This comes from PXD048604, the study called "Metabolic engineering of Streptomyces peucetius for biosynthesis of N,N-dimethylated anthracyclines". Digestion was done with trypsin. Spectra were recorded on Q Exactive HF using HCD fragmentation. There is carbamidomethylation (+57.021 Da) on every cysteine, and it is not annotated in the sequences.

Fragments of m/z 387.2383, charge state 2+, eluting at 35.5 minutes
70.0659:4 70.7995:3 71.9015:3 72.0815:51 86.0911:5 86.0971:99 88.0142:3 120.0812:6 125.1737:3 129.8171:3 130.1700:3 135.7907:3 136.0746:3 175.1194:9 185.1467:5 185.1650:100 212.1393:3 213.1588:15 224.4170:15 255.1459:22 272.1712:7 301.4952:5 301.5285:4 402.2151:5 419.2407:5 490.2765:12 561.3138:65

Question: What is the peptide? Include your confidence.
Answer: VIAAFPR - 99%

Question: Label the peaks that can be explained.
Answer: 185.1650: a(2), 86.0971: imm(L/I), 561.3138: y(5), 72.0815: imm(V), 255.1459: y(2)-NH3, 213.1588: b(2), 490.2765: y(4), 175.1194: y(1), 272.1712: y(2), 120.0812: imm(F), 402.2151: y(3)-NH3, 419.2407: y(3), 70.0659: imm(P)

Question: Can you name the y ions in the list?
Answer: y1, y2, y3, y4 and y5.

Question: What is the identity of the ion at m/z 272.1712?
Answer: m/z 272.1712 = y(2); the last 2 residues (PR), charge 1+.

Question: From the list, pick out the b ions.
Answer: b2.